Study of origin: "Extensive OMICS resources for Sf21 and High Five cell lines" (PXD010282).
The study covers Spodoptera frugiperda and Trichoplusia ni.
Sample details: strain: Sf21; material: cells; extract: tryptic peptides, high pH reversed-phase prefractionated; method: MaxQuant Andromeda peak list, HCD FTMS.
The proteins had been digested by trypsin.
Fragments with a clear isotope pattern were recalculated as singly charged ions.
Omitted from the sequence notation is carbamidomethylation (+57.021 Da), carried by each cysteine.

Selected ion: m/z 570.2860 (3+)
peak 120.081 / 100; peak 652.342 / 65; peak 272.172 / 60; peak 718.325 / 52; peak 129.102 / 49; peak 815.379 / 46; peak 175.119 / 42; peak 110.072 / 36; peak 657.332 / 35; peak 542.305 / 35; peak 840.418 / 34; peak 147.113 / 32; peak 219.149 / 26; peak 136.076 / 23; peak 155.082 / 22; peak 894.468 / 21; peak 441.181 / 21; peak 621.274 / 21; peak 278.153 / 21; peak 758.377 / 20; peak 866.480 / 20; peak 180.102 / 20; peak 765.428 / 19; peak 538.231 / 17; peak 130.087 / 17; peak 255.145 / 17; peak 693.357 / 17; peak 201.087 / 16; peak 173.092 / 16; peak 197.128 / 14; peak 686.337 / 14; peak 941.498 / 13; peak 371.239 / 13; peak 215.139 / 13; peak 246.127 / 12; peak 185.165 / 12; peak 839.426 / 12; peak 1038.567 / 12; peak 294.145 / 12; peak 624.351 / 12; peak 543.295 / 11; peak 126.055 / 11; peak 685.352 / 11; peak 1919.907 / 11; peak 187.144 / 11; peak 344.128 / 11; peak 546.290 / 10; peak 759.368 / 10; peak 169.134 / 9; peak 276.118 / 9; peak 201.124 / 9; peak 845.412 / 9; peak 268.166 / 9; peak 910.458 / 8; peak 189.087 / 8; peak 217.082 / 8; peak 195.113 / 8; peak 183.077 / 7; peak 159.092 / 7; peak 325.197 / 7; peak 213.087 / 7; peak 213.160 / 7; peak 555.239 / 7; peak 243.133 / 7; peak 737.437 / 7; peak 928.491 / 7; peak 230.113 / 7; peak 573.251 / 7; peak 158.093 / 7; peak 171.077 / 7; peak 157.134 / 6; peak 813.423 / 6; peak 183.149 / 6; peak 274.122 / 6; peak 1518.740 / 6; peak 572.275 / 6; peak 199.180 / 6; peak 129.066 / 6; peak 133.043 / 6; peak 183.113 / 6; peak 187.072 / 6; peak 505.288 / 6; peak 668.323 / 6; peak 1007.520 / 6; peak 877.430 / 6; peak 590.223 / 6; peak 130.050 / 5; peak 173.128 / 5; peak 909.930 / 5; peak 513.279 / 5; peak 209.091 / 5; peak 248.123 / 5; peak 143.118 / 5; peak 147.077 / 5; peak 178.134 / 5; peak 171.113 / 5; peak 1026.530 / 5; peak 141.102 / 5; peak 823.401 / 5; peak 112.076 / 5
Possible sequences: {"RPAPTELEPPPMDMK": "99%"}
Mods: none
Elemental formula: C74H121N19O23S2
Theoretical neutral mass: 1707.8324 Da
Mass error: +2.2 ppm
Backbone bonds with an ion: 8 of 14
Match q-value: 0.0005
Taxon: Spodoptera frugiperda
Observed mass: 1707.836 Da
Order not fixed by the main ion series: R1-A3, P4-E6, P11-D13
Assigned peaks:
  147.113 y1
  278.153 y2
  621.274 y5
  718.325 y6
  815.379 y7
  325.197 b3
  652.342 b6
  765.428 b7
  894.468 b8
  129.102 y1-H2O
  130.087 y1-NH3
  505.288 b5-H2O
  624.351 a6
  866.480 a8
  344.128 internal PMD
  441.181 internal PPMD
  538.231 internal PPPMD